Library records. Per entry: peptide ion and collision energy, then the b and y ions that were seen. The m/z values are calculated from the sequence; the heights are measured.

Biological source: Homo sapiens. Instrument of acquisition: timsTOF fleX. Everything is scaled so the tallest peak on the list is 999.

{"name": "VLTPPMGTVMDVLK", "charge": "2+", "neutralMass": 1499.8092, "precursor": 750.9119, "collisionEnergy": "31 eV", "mz": [696.3749, 862.4703, 1090.5635, 1187.6163, 1288.6639], "intensity": [507, 999, 579, 652, 550], "ion": ["b7", "y8", "y10", "y11", "y12"]}

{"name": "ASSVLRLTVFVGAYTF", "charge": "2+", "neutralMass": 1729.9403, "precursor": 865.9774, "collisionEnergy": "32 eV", "mz": [430.1973, 458.2609, 727.4461, 804.3926, 927.5622, 1004.5088, 1273.6940, 1301.7576], "intensity": [999, 781, 935, 768, 602, 615, 986, 602], "ion": ["y3", "b5", "b7", "y7", "b9", "y9", "y11", "b13"]}

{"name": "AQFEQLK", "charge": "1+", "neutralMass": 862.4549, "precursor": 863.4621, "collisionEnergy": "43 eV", "mz": [388.2554, 476.2140, 517.2980, 604.2726, 664.3665, 717.3566, 792.4250], "intensity": [612, 999, 623, 634, 419, 344, 494], "ion": ["y3", "b4", "y4", "b5", "y5", "b6", "y6"]}

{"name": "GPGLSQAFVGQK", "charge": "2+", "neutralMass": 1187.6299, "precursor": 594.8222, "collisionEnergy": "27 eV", "mz": [212.1030, 275.1714, 325.1870, 332.1928, 412.2191, 431.2613, 540.2776, 578.3297, 611.3148, 649.3668, 758.3832, 777.4254, 857.4516, 864.4574, 914.4730, 977.5414, 1034.5629, 1042.5316], "intensity": [42, 57, 55, 191, 60, 136, 48, 46, 82, 377, 97, 213, 152, 999, 47, 62, 166, 48], "ion": ["b3", "y2", "b4", "y3", "b5", "y4", "b6", "y5", "b7", "y6", "b8", "y7", "b9", "y8", "b10", "y9", "y10", "b11"]}

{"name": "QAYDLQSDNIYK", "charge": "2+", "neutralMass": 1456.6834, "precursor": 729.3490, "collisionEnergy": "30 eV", "mz": [200.1030, 310.1761, 363.1663, 478.1932, 591.2773, 652.3301, 719.3359, 739.3621, 867.4207, 980.5048, 1095.5317, 1258.5950, 1329.6321], "intensity": [188, 446, 183, 274, 507, 249, 101, 472, 999, 188, 345, 238, 117], "ion": ["b2", "y2", "b3", "b4", "b5", "y5", "b6", "y6", "y7", "y8", "y9", "y10", "y11"]}

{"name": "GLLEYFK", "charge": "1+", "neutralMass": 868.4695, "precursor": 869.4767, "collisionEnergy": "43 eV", "mz": [284.1969, 294.1812, 413.2395, 457.2445, 576.3028, 586.2872, 699.3712, 723.3712], "intensity": [813, 813, 720, 720, 697, 581, 999, 813], "ion": ["b3", "y2", "b4", "y3", "b5", "y4", "y5", "b6"]}

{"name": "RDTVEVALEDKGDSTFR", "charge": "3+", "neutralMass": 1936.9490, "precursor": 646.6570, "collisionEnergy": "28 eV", "mz": [405.7089, 463.2223, 507.2668, 510.2671, 527.7437, 601.2940, 619.8042, 669.3384, 682.3155, 700.3624, 714.8519, 758.3679, 771.3995, 810.4105, 884.4836, 925.4374, 1013.5262, 1054.4800, 1128.5531, 1167.5641, 1238.6012], "intensity": [270, 658, 833, 436, 745, 563, 658, 301, 793, 325, 484, 436, 999, 729, 745, 365, 516, 79, 452, 159, 166], "ion": ["y7²⁺", "y8²⁺", "b9²⁺", "y4", "y9²⁺", "b5", "y11²⁺", "y12²⁺", "y6", "b6", "b13²⁺", "b14²⁺", "b7", "y7", "b8", "y8", "b9", "y9", "b10", "y10", "y11"]}

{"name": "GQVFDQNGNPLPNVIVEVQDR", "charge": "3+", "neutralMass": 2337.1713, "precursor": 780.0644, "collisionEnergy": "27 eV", "mz": [479.2718, 517.2729, 584.8196, 646.3155, 675.3097, 689.8881, 745.3839, 746.9095, 775.4203, 789.3526, 858.4680, 953.9845, 957.5364, 960.4170, 1071.5793, 1168.6321, 1170.5538], "intensity": [742, 799, 742, 552, 200, 295, 828, 970, 875, 742, 989, 999, 105, 742, 704, 418, 828], "ion": ["y8²⁺", "y4", "y10²⁺", "y5", "b6", "y12²⁺", "y6", "y13²⁺", "y14²⁺", "b7", "y7", "y17²⁺", "y8", "b9", "y9", "y10", "b11"]}

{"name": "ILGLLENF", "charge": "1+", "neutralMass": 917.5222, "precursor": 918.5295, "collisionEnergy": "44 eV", "mz": [280.1292, 284.1969, 397.2809, 409.1718, 510.3650, 522.2559, 639.4076, 692.3614, 753.4505, 805.4454], "intensity": [576, 976, 282, 118, 999, 400, 529, 976, 494, 681], "ion": ["y2", "b3", "b4", "y3", "b5", "y4", "b6", "y6", "b7", "y7"]}

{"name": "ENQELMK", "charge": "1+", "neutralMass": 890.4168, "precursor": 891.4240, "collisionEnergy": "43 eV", "mz": [391.2374, 501.1940, 520.2800, 614.2780, 648.3385, 745.3185, 762.3815], "intensity": [606, 528, 674, 494, 561, 999, 763], "ion": ["y3", "b4", "y4", "b5", "y5", "b6", "y6"]}

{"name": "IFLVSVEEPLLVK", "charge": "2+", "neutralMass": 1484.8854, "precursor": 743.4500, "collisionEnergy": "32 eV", "mz": [261.1598, 359.2653, 374.2438, 473.3122, 560.3442, 569.4021, 659.4127, 698.4447, 788.4553, 827.4873, 917.4979, 926.5557, 1013.5878, 1112.6561, 1225.7402, 1240.7188], "intensity": [840, 490, 906, 761, 337, 589, 754, 642, 132, 999, 291, 159, 430, 404, 344, 225], "ion": ["b2", "y3", "b3", "b4", "b5", "y5", "b6", "y6", "b7", "y7", "b8", "y8", "y9", "y10", "y11", "b11"]}